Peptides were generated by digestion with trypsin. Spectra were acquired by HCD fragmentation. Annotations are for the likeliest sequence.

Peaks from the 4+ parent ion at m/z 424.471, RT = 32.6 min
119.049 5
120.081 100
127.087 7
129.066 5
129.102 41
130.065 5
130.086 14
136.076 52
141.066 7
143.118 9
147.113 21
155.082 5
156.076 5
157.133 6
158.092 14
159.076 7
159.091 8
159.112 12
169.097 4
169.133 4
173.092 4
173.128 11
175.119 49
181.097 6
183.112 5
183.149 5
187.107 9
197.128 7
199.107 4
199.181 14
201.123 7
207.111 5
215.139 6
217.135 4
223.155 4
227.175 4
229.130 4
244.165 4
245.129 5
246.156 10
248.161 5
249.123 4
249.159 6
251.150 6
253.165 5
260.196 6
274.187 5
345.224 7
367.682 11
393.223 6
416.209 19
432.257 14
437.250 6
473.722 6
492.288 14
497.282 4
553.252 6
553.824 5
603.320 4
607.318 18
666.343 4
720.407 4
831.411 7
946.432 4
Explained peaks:
immonium F	120.081
y1-NH3	158.092
y1	175.119
y2-NH3	229.130
y2	246.156
y3	345.224
b7 2+	416.209
y4	432.257
b8 2+	473.722
b7	831.411
b8	946.432
ID: DPHRPVEDVAFSVAR 90%
Modifications: none
Calculated monoisotopic mass: 1693.8536 Da
Intensity explained: 35%
Bond coverage: 6 of 14
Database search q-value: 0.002
Measured neutral mass: 1693.855 Da